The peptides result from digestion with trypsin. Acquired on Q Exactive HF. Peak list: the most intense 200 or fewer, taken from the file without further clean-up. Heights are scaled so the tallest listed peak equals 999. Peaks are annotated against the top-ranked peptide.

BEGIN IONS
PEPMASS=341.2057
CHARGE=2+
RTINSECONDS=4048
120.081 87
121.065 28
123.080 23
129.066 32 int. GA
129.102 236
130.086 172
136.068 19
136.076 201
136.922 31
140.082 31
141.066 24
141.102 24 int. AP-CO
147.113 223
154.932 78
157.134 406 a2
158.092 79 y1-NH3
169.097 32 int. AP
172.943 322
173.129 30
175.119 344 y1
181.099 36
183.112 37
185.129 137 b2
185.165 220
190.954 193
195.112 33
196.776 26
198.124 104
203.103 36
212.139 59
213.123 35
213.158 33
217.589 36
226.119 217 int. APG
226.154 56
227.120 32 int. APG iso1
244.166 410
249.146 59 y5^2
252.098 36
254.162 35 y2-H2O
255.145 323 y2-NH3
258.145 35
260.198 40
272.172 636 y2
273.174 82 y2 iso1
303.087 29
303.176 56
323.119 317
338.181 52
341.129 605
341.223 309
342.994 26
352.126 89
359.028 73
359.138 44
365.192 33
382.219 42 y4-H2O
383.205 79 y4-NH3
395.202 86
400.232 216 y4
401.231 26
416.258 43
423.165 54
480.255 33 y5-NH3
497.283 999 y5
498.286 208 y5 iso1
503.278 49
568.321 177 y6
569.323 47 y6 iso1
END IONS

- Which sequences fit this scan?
  * LAPGAPR [highly likely]

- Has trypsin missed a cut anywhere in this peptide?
  No, none.